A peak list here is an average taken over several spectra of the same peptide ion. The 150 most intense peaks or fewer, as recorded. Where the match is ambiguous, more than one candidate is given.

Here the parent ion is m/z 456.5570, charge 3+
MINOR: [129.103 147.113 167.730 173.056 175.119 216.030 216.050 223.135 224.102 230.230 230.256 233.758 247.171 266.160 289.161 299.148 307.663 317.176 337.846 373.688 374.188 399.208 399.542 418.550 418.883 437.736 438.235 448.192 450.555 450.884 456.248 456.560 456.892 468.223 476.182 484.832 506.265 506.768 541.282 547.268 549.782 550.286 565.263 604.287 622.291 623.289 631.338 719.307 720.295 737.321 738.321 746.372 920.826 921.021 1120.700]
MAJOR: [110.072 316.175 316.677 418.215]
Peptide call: DGPSHKDWRGGR (confident, 99%)
Modified residues: none; Chemical formula: C57H86N22O18; Intensity explained: 83%; Backbone bonds with an ion: 10 of 11; Protein: Glyceraldehyde-3-phosphate dehydrogenase A (gapA, P0A9B2); Protein's organism: Escherichia coli; Order taken from the database: none
Peak annotations:
y1	175.119
y3	289.161
y4^2	223.135
y5	631.338
y5^2	316.175
y6	746.372
y6^2	373.688
y7^2	437.736
y8^2	506.265
y9^2	549.782
y10^3	399.208
y11^3	418.215
b2	173.056
b6	622.291
b7	737.321
y5-NH3^2	307.663
b5-H2O	476.182
b6-H2O	604.287
b7-H2O	719.307
b7-NH3	720.295
precursor-H2O^3	450.555
precursor-NH3^3	450.884
precursor^3	456.560
internal HK	266.160
internal SHKD	468.223
H immonium	110.072
y5^2 13C	316.677
y5^2 13C2	317.176
y6^2 13C	374.188
y10^3 13C	399.542
y11^3 13C	418.550
y11^3 13C2	418.883
y7^2 13C	438.235
precursor^3 13C	456.892
y8^2 13C	506.768
y9^2 13C	550.286
b6 13C	623.289
b7 13C	738.321

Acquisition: Sampled organism(s): Escherichia coli. Fragmentation = HCD.